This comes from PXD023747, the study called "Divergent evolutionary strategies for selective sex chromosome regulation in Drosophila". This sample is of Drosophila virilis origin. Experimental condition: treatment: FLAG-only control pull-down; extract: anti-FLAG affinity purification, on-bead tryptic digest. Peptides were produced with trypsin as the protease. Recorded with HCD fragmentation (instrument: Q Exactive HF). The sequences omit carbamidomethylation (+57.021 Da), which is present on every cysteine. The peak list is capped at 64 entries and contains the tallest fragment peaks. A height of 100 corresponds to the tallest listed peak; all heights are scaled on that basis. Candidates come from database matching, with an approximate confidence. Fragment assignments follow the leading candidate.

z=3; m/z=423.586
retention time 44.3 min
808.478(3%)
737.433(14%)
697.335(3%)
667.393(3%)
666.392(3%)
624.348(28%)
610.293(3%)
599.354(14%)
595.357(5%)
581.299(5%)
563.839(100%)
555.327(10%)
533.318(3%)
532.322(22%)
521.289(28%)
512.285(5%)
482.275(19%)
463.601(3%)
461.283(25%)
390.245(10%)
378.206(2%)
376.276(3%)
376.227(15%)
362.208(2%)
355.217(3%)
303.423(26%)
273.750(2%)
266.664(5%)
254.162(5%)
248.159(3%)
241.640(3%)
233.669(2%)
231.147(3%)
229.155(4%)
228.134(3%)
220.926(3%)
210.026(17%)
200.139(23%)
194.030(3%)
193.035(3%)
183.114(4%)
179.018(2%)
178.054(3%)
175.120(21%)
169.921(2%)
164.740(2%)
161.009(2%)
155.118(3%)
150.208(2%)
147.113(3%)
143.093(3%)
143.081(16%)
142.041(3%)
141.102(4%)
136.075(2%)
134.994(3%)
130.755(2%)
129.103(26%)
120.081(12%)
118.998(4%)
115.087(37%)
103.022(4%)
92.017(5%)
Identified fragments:
y1 175.120
y3 390.245
y4 461.283
y4(2+) 231.147
y5 532.322
y5(2+) 266.664
y10(2+) 563.839
y10(3+) 376.227
y11(2+) 599.354
b2 143.081
b6 624.348
b7 737.433
b8 808.478
y10-17(2+) 555.327
a2 115.087
internal PR 254.162
internal PRLD 482.275
internal PRLDI 595.357
internal PRLDIA 666.392
Best candidate: AAPRLDIAASKR [0.99]
Calculated mass: 1267.7361 Da; Intensity explained: 59%; Protein match: Nuclear nucleic acid-binding protein C1D (Dvir\GJ18423, B4MCF6); Position in protein: 114-125; Order not fixed by the main ion series: P3-D6, S10-K11